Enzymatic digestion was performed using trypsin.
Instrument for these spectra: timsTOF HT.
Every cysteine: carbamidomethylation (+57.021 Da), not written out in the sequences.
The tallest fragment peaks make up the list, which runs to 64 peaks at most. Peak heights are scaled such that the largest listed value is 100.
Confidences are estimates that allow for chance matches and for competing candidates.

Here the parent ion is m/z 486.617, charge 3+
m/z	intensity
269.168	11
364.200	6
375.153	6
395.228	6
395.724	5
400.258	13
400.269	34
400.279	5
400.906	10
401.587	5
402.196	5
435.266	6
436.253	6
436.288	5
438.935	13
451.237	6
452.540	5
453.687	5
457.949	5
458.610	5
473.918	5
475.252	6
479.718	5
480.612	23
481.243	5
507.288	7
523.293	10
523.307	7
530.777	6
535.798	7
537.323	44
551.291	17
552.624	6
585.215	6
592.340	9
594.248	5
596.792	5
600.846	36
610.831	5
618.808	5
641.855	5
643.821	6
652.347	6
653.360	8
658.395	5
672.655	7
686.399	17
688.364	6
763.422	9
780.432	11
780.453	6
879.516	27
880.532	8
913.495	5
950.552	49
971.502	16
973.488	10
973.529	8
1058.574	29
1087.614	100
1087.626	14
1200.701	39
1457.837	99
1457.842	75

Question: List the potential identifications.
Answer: SGIIHAVKDHPKR
Assignment confidence: 99%
Could also be: none found

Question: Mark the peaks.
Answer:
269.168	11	y4++
364.200	6	?
375.153	6	?
395.228	6	b8-NH3++
395.724	5	?
400.258	13	?
400.269	34	y3+
400.279	5	?
400.906	10	y10+++
401.587	5	?
402.196	5	?
435.266	6	?
436.253	6	?
436.288	5	?
438.935	13	?
451.237	6	?
452.540	5	?
453.687	5	?
457.949	5	?
458.610	5	?
473.918	5	?
475.252	6	?
479.718	5	?
480.612	23	p-H2O+++
481.243	5	?
507.288	7	?
523.293	10	?
523.307	7	?
530.777	6	?
535.798	7	y9-NH3++
537.323	44	y4+
551.291	17	?
552.624	6	?
585.215	6	?
592.340	9	y10-NH3++
594.248	5	?
596.792	5	?
600.846	36	y10++
610.831	5	?
618.808	5	?
641.855	5	?
643.821	6	?
652.347	6	y5+
653.360	8	?
658.395	5	?
672.655	7	?
686.399	17	?
688.364	6	?
763.422	9	y6-NH3+
780.432	11	?
780.453	6	y6+
879.516	27	y7+
880.532	8	?
913.495	5	?
950.552	49	y8+
971.502	16	?
973.488	10	?
973.529	8	?
1058.574	29	b10+
1087.614	100	y9+
1087.626	14	?
1200.701	39	y10+
1457.837	99	p+
1457.842	75	?